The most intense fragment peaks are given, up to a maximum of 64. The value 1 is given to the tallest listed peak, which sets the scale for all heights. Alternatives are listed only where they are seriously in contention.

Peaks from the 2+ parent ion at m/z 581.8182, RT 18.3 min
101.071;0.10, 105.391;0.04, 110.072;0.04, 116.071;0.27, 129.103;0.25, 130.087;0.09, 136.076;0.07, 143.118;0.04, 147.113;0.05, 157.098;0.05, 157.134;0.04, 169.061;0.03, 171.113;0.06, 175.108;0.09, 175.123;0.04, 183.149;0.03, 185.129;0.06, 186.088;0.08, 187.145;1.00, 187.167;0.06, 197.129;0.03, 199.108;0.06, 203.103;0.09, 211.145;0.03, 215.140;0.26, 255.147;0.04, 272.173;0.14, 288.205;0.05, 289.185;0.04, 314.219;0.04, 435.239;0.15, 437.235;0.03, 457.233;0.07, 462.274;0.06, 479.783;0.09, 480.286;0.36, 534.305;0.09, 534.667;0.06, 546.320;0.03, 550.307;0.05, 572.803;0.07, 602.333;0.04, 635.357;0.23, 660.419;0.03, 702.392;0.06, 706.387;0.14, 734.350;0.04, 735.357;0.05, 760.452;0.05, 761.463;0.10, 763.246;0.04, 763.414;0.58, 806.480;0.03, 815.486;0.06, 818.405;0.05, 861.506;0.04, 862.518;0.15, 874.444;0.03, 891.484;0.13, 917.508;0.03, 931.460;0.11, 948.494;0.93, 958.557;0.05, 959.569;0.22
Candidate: TLGQGATVYPR
Confidence in the match: 99%
Mods: none; Error: +6.6 ppm; Share of listed intensity explained: 58%; Protein match: NADPH-dependent 7-cyano-7-deazaguanine reductase (queF, A0A4P6HJR3); Residues: 15-25
Fragment annotation: 101.071 [imm Q], 136.076 [imm Y], 143.118 [internal LG-CO], 171.113 [internal LG], 186.088 [internal GQ], 187.145 [a(2)], 197.129 [b(2)-H2O], 215.140 [b(2)], 255.147 [y(2)-NH3], 272.173 [y(2)], 435.239 [y(3)], 437.235 [y(8)-H2O++], 457.233 [b(5)], 534.305 [y(4)], 572.803 [prec-H2O++], 635.357 [y(5)], 706.387 [y(6)], 763.414 [y(7)], 874.444 [b(9)-NH3], 891.484 [y(8)], 931.460 [y(9)-NH3], 948.494 [y(9)]

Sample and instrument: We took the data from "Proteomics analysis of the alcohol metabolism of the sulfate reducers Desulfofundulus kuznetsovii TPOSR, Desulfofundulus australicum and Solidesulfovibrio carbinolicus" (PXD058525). Experimental condition: material: cells; genotype: wild type; treatment: electron donor: methanol; dose: 20 mM; medium: sulfate basal medium with cobalt and vitamin B12; time: mid-exponential phase. enzyme=trypsin. Precursors were fragmented using HCD; instrument: Orbitrap Exploris 480.